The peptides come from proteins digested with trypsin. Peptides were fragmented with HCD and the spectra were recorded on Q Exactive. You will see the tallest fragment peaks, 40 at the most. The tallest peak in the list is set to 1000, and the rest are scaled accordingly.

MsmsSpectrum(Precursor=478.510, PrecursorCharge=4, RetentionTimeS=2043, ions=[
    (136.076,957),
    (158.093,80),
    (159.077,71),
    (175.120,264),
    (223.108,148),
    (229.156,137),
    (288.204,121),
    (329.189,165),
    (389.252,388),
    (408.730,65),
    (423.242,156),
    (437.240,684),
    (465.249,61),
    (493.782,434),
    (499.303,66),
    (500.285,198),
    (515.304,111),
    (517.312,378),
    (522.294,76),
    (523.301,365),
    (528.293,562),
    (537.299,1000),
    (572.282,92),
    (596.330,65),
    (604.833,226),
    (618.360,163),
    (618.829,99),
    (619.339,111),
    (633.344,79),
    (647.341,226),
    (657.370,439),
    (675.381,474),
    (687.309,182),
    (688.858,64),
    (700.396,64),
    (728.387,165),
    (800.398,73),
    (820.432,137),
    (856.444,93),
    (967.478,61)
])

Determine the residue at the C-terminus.
It is arginine (R).

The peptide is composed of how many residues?
A total of 17 residues.

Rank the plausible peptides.
* RFRGEIGGISYGTQTLR, 0.99

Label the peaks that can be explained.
[(537.299, "b(10)²⁺"), (136.076, "imm Y"), (437.240, "b(8)²⁺"), (528.293, "b(10)-H2O²⁺"), (675.381, "y(6)"), (657.370, "y(6)-H2O"), (493.782, "b(9)²⁺"), (389.252, "y(3)"), (517.312, "y(4)"), (175.120, "y(1)"), (647.341, "b(12)²⁺"), (500.285, "y(4)-NH3"), (329.189, "y(6)-H2O²⁺"), (618.360, "y(5)"), (820.432, "y(7)-H2O"), (288.204, "y(2)"), (618.829, "b(11)²⁺"), (856.444, "b(8)-NH3"), (158.093, "y(1)-NH3"), (633.344, "y(12)²⁺"), (159.077, "internal GT"), (499.303, "y(4)-H2O"), (408.730, "b(7)²⁺"), (688.858, "b(13)-H2O²⁺")]

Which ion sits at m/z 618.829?
m/z 618.829: b(11)²⁺, the first 11 residues (RFRGEIGGISY), charge 2+.

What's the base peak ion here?
The ion observed at m/z 537.299 is b(10)²⁺. It represents the first 10 residues (RFRGEIGGIS), charge 2+.

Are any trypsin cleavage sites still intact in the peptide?
No cut occurred after R1 and R3, so the count is 2.